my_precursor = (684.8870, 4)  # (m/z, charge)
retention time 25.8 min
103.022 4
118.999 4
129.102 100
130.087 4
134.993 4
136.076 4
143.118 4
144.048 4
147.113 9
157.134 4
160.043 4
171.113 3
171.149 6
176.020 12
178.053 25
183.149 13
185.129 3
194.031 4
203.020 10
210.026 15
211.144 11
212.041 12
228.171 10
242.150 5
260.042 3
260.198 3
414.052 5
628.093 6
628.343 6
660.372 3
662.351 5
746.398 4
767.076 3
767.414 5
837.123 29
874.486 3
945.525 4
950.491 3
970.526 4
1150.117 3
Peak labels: y1-18 129.102 | y21^3+ 837.123 | b2-17 211.144 | b2 228.171 | y1 147.113 | y21^4+ iso1 628.343 | y21^4+ 628.093 | b13-17^2+ 767.414 | y1-17 130.087 | y6 746.398 | y8 945.525 | y19^3+ 767.076 | y2 260.198 | y7 874.486 | y19^2+ 1150.117
Sequence: VKPLLQVTRQEEELQAKDEELLK [good, 90%]
Modifications: none | Precursor mass error: +4.4 ppm | Matched intensity: 56% | Backbone bonds with an ion: 7 of 22 | Species: Mus musculus | Measured neutral mass: 2735.519 Da

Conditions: Species: Mus musculus. Conditions of this sample: strain: C57BL/6; material: testis lysate; treatment: anti-TSSK2 immunoprecipitation; extract: co-immunoprecipitation on Protein G beads. Peptides were generated by digestion with trypsin. These are HCD spectra acquired on Q Exactive HF.